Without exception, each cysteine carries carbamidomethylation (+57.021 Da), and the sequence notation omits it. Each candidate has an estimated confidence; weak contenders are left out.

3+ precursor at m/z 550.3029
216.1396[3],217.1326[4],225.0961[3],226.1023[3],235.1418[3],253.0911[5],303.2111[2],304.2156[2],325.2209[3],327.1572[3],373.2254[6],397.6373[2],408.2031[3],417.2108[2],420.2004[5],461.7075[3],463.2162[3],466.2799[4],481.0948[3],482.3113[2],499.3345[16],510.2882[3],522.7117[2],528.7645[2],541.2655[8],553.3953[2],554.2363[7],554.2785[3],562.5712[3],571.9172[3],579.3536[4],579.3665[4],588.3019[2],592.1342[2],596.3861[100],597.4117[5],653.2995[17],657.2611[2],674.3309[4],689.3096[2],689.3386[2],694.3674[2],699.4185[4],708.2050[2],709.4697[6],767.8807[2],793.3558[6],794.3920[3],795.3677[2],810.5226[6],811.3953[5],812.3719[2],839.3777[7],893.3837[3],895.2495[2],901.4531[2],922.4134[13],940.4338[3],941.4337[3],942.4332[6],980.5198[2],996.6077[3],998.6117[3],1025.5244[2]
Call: DHPFGVWTLPPVKR
Assignment confidence: confident
Runners-up: none close
Modified residues: none
Formula: C79H117N21O18
Monoisotopic mass: 1647.8885 Da
Precursor mass error: -1.0 ppm
Share of listed intensity explained: 61%
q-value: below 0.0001
Source protein: Methyltransferase (CCNA_02340, A0A0H3CA74)
Residues: 233-246
Organism: Caulobacter vibrioides
Precursor neutral mass: 1647.887 Da
Fragment assignments:
a(2): 225.0961
b(2): 253.0911
y(2): 303.2111
int(PVK): 325.2209
b(6)(2+): 327.1572
b(7)(2+): 420.2004
b(8)-H2O(2+): 461.7075
y(4)-NH3: 482.3113
y(4): 499.3345
b(5): 554.2363
y(5)-NH3: 579.3665
y(5): 596.3861
b(6): 653.2995
y(6): 709.4697
y(7): 810.5226
b(7): 839.3777
b(8)-H2O: 922.4134
b(8): 940.4338
b(8) isotope: 941.4337
y(8): 996.6077

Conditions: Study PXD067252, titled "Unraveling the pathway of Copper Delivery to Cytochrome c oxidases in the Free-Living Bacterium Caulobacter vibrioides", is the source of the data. organism=Caulobacter vibrioides NA1000. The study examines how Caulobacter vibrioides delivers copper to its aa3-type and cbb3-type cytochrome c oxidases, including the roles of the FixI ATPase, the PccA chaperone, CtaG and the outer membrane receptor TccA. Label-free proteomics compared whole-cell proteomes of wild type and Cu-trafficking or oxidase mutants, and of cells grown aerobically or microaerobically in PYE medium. The sample: strain: NA1000; material: whole cells. Digestion protease: trypsin. Spectrometer: timsTOF Pro.